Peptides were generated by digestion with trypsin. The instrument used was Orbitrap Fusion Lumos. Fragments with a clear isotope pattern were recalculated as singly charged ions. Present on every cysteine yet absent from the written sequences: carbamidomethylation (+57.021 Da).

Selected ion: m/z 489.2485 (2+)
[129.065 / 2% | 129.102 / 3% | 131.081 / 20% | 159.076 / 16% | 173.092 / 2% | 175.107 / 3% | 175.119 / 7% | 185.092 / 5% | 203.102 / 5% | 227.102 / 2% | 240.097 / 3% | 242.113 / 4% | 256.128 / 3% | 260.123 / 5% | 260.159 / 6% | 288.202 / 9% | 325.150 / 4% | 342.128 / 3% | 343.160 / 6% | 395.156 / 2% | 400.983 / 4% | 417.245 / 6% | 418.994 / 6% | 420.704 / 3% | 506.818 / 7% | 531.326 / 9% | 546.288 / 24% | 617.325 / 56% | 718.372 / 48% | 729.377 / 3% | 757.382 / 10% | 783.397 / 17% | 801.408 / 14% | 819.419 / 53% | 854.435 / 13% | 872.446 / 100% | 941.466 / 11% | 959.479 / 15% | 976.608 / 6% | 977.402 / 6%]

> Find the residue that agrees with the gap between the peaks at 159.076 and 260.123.
The step is 101.047; threonine (T) has residue mass 101.048 and matches it.

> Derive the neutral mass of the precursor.
976.482 Da = 2 × (m/z − 1.00728).

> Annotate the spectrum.
175.119  y1 +R
288.202  y2 +L
417.245  y3 +E
546.288  y4 +E
617.325  y5 +A
718.372  y6 +T
819.419  y7 +T
159.076  b2 +SA
260.123  b3 +T
801.408  y7-H2O
872.446  y8-H2O
242.113  b3-H2O
343.160  b4-H2O
131.081  a2
173.092  int AT
175.107  int TT-CO
185.092  int TT-H2O
203.102  int TT

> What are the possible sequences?
  SATTAEELR	0.99